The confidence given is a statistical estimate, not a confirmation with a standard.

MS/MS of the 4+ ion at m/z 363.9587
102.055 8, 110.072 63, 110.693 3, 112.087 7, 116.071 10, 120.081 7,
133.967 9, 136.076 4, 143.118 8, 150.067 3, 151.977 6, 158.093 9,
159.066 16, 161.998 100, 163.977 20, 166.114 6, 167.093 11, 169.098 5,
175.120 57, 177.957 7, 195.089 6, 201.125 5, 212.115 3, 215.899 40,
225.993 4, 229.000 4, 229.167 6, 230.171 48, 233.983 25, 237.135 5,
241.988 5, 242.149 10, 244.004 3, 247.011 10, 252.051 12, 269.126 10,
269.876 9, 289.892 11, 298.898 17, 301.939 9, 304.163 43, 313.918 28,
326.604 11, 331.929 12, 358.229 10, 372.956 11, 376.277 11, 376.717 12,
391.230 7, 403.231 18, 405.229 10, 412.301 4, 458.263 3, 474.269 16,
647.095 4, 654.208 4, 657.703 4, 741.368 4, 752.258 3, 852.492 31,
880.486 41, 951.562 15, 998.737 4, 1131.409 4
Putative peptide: GAK(tmt)EHGAVAVER
Estimated probability: 0.99
Mods: a TMT 6/10/11-plex tag on K3
Precursor mass error: +0.6 ppm
Matched intensity: 41%
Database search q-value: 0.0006
From protein: NSFL1 cofactor p47 (NSFL1C, Q9UNZ2)
Peak annotations: 110.07 is imm(H), 175.12 is y1, 230.17 is cleaved tag, 304.16 is y2, 880.49 is b7, 852.49 is a7, 403.23 is y3, 474.27 is y4, 376.72 is b5^2, 242.15 is internal AVA, 405.23 is b6^2, 158.09 is y1-17, 102.06 is imm(E), 112.09 is imm(R-17)

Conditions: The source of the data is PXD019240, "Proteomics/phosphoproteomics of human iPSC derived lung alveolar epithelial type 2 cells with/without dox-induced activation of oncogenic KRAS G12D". Derived from Homo sapiens. Experimental condition: strain: iPSC line with NKX2-1 GFP and SFTPC tdTomato reporters; material: iPSC-derived alveolar epithelial type 2 cells; genotype: doxycycline-inducible KRAS G12D in AAVS1; extract: whole proteome; tmt mix: doxycycline vs vehicle. The protease used was trypsin. Spectra from Q Exactive HF-X. Multiply charged fragments may be listed at their singly charged m/z, since the data were charge-deconvoluted.